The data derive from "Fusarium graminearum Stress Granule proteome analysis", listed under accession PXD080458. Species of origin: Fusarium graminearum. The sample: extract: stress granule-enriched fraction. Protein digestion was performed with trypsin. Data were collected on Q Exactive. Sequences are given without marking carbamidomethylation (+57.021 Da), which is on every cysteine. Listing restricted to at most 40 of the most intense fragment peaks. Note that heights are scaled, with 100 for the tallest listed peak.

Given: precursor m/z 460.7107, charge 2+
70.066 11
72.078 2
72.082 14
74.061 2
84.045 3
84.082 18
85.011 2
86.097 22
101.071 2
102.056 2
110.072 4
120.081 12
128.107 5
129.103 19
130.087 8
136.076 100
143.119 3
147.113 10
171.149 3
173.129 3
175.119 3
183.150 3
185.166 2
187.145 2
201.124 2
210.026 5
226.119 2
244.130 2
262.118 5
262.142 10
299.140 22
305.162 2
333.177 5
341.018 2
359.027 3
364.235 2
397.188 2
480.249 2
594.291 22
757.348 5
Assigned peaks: 147.11: y1 | 262.14: y2 | 333.18: y3 | 480.25: y4 | 594.29: y6 | 757.35: y7 | 129.10: y1-H2O | 130.09: y1-NH3 | 244.13: y2-H2O | 299.14: a2 | 262.12: int(GGF) | 84.08: imm K-NH3 | 120.08: imm F | 136.08: imm Y
Assignment: YYGGFADK
Match probability: 0.99
Other possibilities: n/a
Chemical formula: C44H57N9O13
Calculated monoisotopic mass: 919.4076 Da
Error: -0.8 ppm
Explained intensity: 69%
Bonds covered: 6 of 7
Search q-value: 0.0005
Residues whose order the peaks leave open: none